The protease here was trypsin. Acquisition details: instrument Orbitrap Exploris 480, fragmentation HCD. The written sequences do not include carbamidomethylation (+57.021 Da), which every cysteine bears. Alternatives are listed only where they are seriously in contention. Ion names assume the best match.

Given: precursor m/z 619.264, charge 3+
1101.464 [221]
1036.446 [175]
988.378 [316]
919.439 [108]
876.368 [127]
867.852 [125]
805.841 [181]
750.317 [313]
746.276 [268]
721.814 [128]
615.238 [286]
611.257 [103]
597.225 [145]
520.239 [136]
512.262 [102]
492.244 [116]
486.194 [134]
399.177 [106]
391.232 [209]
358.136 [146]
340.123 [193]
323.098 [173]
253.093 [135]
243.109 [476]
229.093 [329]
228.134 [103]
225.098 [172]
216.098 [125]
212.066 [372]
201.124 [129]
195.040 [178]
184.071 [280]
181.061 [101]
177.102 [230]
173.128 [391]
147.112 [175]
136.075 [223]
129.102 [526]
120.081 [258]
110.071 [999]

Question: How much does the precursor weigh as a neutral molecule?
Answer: 1854.770 Da, calculated as (m/z − 1.00728) × 3.

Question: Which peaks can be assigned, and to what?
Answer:
| m/z | ion |
|---|---|
| 243.11 | y2 +HS |
| 358.14 | y3 +D |
| 486.19 | y4 +Q |
| 615.24 | y5 +E |
| 746.28 | y6 +M |
| 988.38 | y8 +NQ |
| 1101.46 | y9 +L |
| 721.81 | y12++ +GFH |
| 750.32 | y13++ +G |
| 229.09 | b2 +NN |
| 225.10 | y2-H2O |
| 597.23 | y5-H2O |
| 611.26 | y10-NH3++ |
| 805.84 | y14-NH3++ |
| 212.07 | b2-NH3 |
| 340.12 | b3-NH3 |
| 228.13 | internal-LN |
| 253.09 | internal-DH |
| 399.18 | internal-GGFH |
| 512.26 | internal-FHLN |
| 110.07 | H immonium |
| 120.08 | F immonium |

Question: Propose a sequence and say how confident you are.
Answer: NNQGGFHLNQMEQDHS
Estimated probability: 0.99
Alternatives: none found

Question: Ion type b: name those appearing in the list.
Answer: b2.